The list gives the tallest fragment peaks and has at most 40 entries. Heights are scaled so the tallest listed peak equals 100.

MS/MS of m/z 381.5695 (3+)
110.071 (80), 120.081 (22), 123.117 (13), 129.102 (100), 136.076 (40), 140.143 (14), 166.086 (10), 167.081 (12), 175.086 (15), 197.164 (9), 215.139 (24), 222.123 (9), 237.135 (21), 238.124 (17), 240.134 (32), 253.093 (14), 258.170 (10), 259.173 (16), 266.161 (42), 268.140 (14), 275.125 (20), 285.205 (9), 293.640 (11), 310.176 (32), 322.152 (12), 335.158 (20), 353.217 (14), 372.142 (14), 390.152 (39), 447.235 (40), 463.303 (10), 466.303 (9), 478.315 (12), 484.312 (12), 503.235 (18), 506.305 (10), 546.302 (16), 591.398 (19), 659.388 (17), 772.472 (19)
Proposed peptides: {"LEKLLVHKY": 0.99}
Molecular formula: C55H91N13O13 | Calculated mass: 1141.6859 Da | Precursor mass error: +0.6 ppm | Cleavages seen: 5 of 8 | Species: Homo sapiens | Observed mass: 1141.687 Da
Peak annotations:
110.071  immonium H
136.076  immonium Y
215.139  a2+
310.176  y2+
353.217  b3-H2O+
447.235  y3+
463.303  internal LLVH
466.303  b4-H2O+
478.315  internal LVHK
484.312  b4+
506.305  y8-H2O++
546.302  y4+
659.388  y5+
772.472  y6+

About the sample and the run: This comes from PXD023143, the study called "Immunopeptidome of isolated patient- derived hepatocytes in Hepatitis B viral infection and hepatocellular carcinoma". organism=Homo sapiens. Sample conditions: extract: HLA-I bound peptides (immunoprecipitation). These are peptides measured without any protease digest. Spectra were recorded on Orbitrap Fusion Lumos using HCD fragmentation.